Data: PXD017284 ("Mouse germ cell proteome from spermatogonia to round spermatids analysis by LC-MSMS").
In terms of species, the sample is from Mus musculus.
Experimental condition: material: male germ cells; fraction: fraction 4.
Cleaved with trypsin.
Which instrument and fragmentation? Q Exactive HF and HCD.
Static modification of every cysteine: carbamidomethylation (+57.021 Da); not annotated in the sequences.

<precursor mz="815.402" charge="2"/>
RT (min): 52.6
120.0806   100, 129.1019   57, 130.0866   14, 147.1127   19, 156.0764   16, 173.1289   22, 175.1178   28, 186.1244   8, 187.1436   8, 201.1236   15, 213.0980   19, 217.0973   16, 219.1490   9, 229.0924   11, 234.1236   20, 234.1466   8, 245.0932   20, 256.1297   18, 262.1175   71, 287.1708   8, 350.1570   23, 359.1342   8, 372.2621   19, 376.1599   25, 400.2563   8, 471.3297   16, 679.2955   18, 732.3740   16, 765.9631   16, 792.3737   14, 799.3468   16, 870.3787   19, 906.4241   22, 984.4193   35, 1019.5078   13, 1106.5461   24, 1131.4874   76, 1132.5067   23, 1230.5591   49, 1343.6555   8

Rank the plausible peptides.
KGTIVFNATSEFCR, very high

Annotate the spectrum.
120.0806 imm(F) | 175.1178 y1 | 186.1244 b2 | 287.1708 b3 | 372.2621 a4 | 400.2563 b4 | 799.3468 y6 | 870.3787 y7 | 984.4193 y8 | 1131.4874 y9 | 1230.5591 y10 | 1343.6555 y11

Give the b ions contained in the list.
b2, b3 and b4.

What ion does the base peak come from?
m/z 120.0806 is labelled imm(F), which refers to the immonium ion of phenylalanine.

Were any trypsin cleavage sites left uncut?
1 (after K1).

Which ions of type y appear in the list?
y1, y6, y7, y8, y9, y10 and y11.